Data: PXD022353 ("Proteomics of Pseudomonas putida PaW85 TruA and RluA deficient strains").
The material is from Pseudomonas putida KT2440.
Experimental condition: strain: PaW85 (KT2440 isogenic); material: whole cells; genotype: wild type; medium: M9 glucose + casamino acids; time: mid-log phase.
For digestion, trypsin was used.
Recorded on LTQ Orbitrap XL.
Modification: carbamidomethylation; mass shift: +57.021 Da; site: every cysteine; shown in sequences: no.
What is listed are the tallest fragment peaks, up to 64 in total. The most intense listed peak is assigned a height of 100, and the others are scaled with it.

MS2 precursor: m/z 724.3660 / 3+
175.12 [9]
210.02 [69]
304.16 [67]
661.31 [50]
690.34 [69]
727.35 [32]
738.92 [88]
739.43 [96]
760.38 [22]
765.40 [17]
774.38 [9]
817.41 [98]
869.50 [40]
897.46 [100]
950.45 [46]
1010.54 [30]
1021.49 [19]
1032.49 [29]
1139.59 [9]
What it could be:
- RPMLDNLGLENTGVELDER (99%)
Chemical formula: C90H151N27O33S | Theoretical neutral mass: 2170.0688 Da | Explained intensity: 50% | Cleavages seen: 9 of 18 | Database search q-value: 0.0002 | Protein match: Glutathione reductase (gor, Q88GA5) | Position in protein: 263-281 | Protein's organism: Pseudomonas putida
Annotation:
175.12 [9] [y1]
210.02 [69] [unknown]
304.16 [67] [y2]
661.31 [50] [y5]
690.34 [69] [unknown]
727.35 [32] [b6]
738.92 [88] [unknown]
739.43 [96] [unknown]
760.38 [22] [y6]
765.40 [17] [unknown]
774.38 [9] [unknown]
817.41 [98] [y7]
869.50 [40] [unknown]
897.46 [100] [b8]
950.45 [46] [unknown]
1010.54 [30] [b9]
1021.49 [19] [unknown]
1032.49 [29] [y9]
1139.59 [9] [b10]